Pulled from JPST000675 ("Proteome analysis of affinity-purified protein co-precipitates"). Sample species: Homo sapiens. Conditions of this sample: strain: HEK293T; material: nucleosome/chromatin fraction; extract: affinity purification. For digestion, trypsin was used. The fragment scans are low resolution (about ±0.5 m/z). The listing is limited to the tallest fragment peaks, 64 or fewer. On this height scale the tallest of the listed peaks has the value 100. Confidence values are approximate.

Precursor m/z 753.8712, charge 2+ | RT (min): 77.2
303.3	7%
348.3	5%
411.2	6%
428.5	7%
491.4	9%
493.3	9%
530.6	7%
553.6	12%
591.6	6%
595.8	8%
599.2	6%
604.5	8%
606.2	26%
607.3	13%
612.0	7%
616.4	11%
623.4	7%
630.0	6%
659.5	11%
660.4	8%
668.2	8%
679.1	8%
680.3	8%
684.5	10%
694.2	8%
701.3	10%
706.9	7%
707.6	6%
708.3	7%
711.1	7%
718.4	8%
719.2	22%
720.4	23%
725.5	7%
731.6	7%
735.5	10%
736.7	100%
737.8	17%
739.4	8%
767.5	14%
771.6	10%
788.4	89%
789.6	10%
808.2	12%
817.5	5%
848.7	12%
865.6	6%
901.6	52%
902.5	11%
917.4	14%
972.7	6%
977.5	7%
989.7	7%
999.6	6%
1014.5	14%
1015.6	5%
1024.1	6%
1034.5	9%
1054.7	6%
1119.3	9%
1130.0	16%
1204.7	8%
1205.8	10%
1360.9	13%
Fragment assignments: y3 at 303.3, b4 at 493.3, y5 at 530.6, b5 at 606.2, b5 iso1 at 607.3, y6 at 659.5, b6-H2O at 701.3, b6 at 719.2, y7 at 788.4, y7 iso1 at 789.6, y8 at 901.6, y8 iso1 at 902.5, b8 at 977.5, y9 at 1014.5, y9 iso1 at 1015.6, b10 at 1204.7, b12 at 1360.9
Peptide call: DDFDLIEENLGVK
Match probability: 99%
Runners-up: none
Formula: C66H103N15O25; Calculated mass: 1505.7250 Da; Intensity explained: 38%; Bonds covered: 7 of 12; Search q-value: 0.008; Protein match: Transcription elongation factor SPT6 (SUPT6H, Q7KZ85); Protein positions: 99-111; Species: Homo sapiens; Observed mass: 1505.728 Da; Termini: one end was not made by the enzyme; Residues whose order the peaks leave open: D1-D4, N9-L10, G11-V12